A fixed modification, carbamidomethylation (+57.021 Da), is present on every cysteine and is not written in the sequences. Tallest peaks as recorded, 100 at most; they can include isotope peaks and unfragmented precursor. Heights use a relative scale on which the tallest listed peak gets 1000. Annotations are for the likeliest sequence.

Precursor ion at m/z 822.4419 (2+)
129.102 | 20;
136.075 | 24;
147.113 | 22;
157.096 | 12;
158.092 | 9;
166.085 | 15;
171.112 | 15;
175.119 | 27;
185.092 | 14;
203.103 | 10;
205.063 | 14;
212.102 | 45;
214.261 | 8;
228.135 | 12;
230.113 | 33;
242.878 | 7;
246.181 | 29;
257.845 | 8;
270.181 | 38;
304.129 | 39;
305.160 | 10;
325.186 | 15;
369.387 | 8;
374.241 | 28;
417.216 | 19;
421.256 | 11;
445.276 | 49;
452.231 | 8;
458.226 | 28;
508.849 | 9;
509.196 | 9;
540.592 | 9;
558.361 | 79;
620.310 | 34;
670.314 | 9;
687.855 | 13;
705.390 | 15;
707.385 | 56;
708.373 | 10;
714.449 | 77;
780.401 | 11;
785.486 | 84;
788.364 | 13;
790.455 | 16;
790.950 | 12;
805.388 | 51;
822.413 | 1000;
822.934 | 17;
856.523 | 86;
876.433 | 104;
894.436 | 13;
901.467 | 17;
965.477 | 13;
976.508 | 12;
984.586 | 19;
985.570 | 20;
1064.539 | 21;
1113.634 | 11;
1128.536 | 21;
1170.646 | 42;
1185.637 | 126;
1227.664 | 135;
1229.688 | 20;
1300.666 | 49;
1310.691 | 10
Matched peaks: y1 +K = 147.11, y2 +V = 246.18, y3 +Q = 374.24, y4 +A = 445.28, y5 +L = 558.36, y7 +GV = 714.45, y8 +A = 785.49, y9 +A = 856.52, y10 +Q = 984.59, y11 +E = 1113.63, y12 +G = 1170.65, y13 +G = 1227.66, y14++ +M[+15.9949] = 687.86, b2 +IG = 171.11, b3 +V = 270.18, b4 +M[+15.9949] = 417.22, b8 = 788.36, y1-H2O = 129.10, int(GV) = 157.10, int(M[+15.9949]G) = 205.06, int(QV) = 228.14
Putative IDs:
1. IGVM[+15.9949]GGEQAAGVLAQVK, probability 0.99
Modified residues: oxidation on M4 | Formula: C70H122N20O23S | Precursor mass error: -1.2 ppm | Matched intensity: 29% | Bond coverage: 14 of 16 | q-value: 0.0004 | Precursor neutral mass: 1642.869 Da | Order not shown by the fragments: I1-G2, G11-V12

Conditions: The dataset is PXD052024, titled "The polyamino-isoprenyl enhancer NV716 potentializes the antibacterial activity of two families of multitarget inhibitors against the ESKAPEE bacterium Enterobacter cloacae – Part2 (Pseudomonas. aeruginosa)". Biological source: Pseudomonas aeruginosa BWHPSA046. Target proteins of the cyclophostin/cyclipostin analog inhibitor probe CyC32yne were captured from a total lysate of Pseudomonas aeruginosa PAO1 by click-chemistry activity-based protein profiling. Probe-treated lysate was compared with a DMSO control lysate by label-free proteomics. Sample details: strain: PAO1; material: total cell lysate; extract: streptavidin enrichment of desthiobiotin-clicked proteins. Protein digestion was performed with trypsin. Measurements were performed with Q Exactive Plus as the instrument. Processing: isotope clusters collapsed and converted to charge 1; other peaks left as measured.